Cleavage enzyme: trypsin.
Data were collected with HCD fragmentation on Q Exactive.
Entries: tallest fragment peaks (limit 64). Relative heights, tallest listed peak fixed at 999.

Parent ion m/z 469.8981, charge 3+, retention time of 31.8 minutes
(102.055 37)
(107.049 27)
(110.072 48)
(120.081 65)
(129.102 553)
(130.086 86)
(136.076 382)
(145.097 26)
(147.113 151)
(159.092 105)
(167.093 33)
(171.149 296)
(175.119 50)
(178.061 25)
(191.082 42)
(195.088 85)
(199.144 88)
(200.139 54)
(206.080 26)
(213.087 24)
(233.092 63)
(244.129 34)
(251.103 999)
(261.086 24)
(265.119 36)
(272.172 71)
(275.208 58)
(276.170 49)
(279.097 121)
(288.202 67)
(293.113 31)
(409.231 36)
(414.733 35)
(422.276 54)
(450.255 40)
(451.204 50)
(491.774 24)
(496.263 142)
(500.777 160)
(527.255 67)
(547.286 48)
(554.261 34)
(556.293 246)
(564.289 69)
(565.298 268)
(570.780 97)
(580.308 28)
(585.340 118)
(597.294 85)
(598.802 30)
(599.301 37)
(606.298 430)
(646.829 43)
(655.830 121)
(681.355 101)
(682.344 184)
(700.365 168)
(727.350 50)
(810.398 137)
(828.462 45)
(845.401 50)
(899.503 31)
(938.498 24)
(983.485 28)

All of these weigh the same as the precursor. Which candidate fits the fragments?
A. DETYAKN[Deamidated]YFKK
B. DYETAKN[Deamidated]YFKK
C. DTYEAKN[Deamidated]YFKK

B, which is DYETAKN[Deamidated]YFKK. The b and y ion matches total 10 for A, 13 for B and 10 for C.

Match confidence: 99%
Annotated peaks:
- imm. E, 102.06
- imm. F, 120.08
- y1-H2O, 129.10
- y1-NH3, 130.09
- imm. Y, 136.08
- y1, 147.11
- int AK, 200.14
- int KN[Deamidated], 244.13
- a2, 251.10
- b2-H2O, 261.09
- int YE-CO, 265.12
- y2, 275.21
- int FK, 276.17
- b2, 279.10
- int YE, 293.11
- y6++, 414.73
- y3, 422.28
- y7++, 450.26
- y8-H2O++, 491.77
- y8++, 500.78
- int KN[Deamidated]YF, 554.26
- y9-H2O++, 556.29
- y9++, 565.30
- y4, 585.34
- y10++, 646.83
- y5, 700.37
- y6, 828.46
- y7, 899.50